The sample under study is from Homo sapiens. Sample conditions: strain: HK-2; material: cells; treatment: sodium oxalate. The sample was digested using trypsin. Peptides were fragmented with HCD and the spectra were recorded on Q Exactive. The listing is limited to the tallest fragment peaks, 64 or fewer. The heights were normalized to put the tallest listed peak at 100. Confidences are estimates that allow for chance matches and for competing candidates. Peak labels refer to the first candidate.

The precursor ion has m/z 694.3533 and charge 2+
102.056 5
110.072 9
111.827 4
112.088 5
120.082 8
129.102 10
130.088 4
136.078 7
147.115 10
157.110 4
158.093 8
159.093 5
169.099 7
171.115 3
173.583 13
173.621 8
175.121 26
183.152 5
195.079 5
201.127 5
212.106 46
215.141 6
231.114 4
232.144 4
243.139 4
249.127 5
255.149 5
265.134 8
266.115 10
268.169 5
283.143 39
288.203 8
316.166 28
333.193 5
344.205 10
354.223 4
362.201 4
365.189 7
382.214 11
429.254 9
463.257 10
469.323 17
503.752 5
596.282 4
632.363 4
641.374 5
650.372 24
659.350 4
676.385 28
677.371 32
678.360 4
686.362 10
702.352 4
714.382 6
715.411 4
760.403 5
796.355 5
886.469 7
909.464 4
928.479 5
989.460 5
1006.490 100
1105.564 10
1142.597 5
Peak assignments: y1 +R (175.12), y6 (796.36), y8 +PL (1006.49), y8^2+ (503.75), y9 +V (1105.56), b2 +NP (212.11), b3 +A (283.14), b4 +V (382.21), y1-18 (157.11), y1-17 (158.09), y8-17 (989.46), b2-17 (195.08), b3-18 (265.13), b3-17 (266.12), b4-17 (365.19), a3 (255.15), int PA (169.10), int AV (171.12), int PAV (268.17), immonium E (102.06), immonium R-17 (112.09), immonium F (120.08)
Top candidate: NPAVPLAENFC[Carbamidomethyl]R (prob. 80%)
Measured neutral mass: 1386.692 Da